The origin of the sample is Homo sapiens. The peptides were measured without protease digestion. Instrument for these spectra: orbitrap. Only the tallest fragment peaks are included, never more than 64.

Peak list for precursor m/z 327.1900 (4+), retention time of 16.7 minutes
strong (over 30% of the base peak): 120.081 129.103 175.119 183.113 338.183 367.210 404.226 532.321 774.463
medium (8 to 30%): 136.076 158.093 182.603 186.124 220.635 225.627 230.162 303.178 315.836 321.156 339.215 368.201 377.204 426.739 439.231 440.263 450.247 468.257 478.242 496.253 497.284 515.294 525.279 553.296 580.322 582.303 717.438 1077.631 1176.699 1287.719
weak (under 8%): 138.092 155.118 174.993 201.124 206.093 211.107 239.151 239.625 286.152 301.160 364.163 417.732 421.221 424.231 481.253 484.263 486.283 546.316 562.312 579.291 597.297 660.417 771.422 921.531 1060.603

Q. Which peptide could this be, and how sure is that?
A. EVRFGGKKTQR (99%)

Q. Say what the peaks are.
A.
367.210 → b3-H2O
120.081 → immonium F
175.119 → y1
532.321 → y4
404.226 → y3
774.463 → y7
717.438 → y6
1077.631 → y9
303.178 → y2
1176.699 → y10
158.093 → y1-NH3
186.124 → internal GK
515.294 → y4-NH3
201.124 → a2
660.417 → y5
921.531 → y8
211.107 → b2-H2O
1060.603 → y9-NH3
286.152 → y2-NH3